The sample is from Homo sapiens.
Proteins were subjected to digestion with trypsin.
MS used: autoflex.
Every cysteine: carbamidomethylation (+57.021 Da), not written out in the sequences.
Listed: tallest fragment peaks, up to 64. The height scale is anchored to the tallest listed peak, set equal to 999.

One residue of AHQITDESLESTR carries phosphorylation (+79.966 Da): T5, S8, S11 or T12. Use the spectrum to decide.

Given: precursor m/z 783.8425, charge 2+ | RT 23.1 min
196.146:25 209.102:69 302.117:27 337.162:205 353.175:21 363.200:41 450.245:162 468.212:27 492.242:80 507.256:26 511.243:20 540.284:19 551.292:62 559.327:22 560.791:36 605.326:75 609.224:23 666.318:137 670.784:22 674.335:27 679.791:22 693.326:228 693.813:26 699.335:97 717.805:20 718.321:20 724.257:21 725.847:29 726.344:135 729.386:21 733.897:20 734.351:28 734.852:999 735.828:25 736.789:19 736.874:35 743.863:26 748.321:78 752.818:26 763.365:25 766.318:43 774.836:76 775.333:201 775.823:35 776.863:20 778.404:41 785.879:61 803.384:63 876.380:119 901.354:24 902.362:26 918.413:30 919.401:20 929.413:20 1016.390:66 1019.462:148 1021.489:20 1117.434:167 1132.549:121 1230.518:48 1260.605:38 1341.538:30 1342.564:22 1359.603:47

The evidence from b5 at 551.292, b6 at 666.318 and y8 at 1016.390 fits S8 and not T5. S8, not S11, is consistent with y3 at 363.200, y4 at 492.242 and y5 at 605.326. Supporting ion data: y3 at 363.200, y4 at 492.242 and y5 at 605.326. Fit: S8, not T12. The modification lies on S8, hence AHQITDES[Phospho]LESTR.

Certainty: 0.99
Fragment assignments: 734.852 precursor-H3PO4²⁺, 337.162 b3, 775.333 precursor-NH3²⁺, 1117.434 y9, 450.245 b4, 1019.462 y9-H3PO4, 666.318 b6, 1132.549 y10-H3PO4, 699.335 y12-H3PO4²⁺, 492.242 y4, 748.321 y12²⁺, 774.836 precursor-H2O²⁺, 605.326 y5, 209.102 b2, 1016.390 y8, 803.384 y7-H3PO4, 551.292 b5, 1230.518 y10, 363.200 y3, 1260.605 y11-H3PO4, 918.413 y8-H3PO4, 1341.538 y11-NH3, 674.335 y6-H3PO4, 902.362 y7 isotope, 901.354 y7, 670.784 y11-H2O²⁺, 679.791 y11²⁺